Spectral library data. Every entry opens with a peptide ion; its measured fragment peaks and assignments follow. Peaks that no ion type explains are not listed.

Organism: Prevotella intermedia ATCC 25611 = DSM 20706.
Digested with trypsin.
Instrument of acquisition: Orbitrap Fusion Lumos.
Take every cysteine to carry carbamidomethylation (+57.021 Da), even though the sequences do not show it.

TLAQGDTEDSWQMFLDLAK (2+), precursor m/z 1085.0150
187.144   100 "a2"
215.139   80 "b2"
446.262   45 "y4"
706.414   42 "y6"
837.454   42 "y7"
1238.621   29 "y10"
1353.649   28 "y11"
200.103   27 "internal AQ"
218.150   27 "y2"
559.346   27 "y5"
965.511   24 "y8"
1755.795   24 "y15"
1583.739   24 "y13"
286.176   23 "b3"
1151.590   21 "y9"
331.235   19 "y3"
1482.693   17 "y12"
147.113   16 "y1"
948.489   13 "y8-NH3"
376.186   12 "internal FLD"
517.202   12 "internal DSWQ"
129.102   10 "y1-H2O"
586.282   10 "b6"
507.227   10 "internal MFLD"
372.151   9 "internal AQGD"
130.086   9 "y1-NH3"
120.080   8 "immonium F"
301.115   8 "internal QGD"
1463.607   8 "b13"
279.118   7 "internal MF"
346.123   7 "internal DTE"
1464.677   7 "y12-H2O"
328.114   6 "internal DTE-H2O"
201.123   5 "y2-NH3"
Estimated probability: 99%

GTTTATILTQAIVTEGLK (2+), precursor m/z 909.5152
1172.689   100 "y11"
1059.603   63 "y10"
547.309   48 "y5"
1386.822   39 "y13"
646.379   33 "y6"
446.262   31 "y4"
830.498   25 "y8"
515.247   25 "b6-H2O"
628.327   22 "b7-H2O"
958.555   21 "y9"
173.092   20 "internal TA"
242.113   19 "b3-H2O"
414.235   18 "internal LTQA"
941.529   17 "y9-NH3"
1286.785   17 "y12 iso1"
1285.784   16 "y12"
759.466   15 "y7"
343.161   15 "b4-H2O"
1457.846   15 "y14"
147.113   13 "y1"
129.102   12 "y1-H2O"
317.217   12 "y3"
Estimated probability: 99%